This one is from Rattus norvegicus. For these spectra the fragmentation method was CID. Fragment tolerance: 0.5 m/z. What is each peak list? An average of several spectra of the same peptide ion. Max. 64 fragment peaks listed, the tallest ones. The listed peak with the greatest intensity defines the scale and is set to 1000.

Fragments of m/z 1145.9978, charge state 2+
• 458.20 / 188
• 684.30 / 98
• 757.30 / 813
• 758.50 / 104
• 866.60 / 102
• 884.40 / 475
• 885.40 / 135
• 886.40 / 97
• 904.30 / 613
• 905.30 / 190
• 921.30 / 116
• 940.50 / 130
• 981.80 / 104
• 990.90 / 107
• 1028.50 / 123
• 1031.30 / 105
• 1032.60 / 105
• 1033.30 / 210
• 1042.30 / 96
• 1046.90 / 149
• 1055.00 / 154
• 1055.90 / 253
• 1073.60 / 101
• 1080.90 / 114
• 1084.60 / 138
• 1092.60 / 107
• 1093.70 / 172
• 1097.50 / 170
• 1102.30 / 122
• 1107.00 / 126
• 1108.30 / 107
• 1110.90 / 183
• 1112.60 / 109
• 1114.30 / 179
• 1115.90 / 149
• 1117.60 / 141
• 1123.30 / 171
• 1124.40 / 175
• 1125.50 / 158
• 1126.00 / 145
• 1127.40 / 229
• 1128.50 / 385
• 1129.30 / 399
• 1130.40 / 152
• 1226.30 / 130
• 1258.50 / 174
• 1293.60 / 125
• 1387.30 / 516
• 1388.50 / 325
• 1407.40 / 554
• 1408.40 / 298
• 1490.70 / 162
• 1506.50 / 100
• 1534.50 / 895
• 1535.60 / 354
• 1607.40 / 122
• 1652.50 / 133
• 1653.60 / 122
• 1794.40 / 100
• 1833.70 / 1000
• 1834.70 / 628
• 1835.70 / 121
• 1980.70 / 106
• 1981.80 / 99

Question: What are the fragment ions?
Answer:
757.30  y6
904.30  y7 +F
1033.30  y8 +E
1407.40  y11 +NME
1506.50  y12 +V
1833.70  y15 +PET
458.20  b4
684.30  b6 +PE
884.40  b8 +TV
1129.30  b10 +NM
1258.50  b11 +E
1534.50  b13 +EF
1980.70  b17
885.40  b8 13C
905.30  y7 13C
1130.40  b10 13C
1408.40  y11 13C
1535.60  b13 13C
1834.70  y15 13C
1981.80  b17 13C

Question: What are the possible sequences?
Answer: AC(+57.02)LLPETVNMEEFPYDAEY [0.99]

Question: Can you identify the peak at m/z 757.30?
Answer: Ion: y6. m/z: 757.30. Corresponds to the last 6 residues (PYDAEY), charge 1+.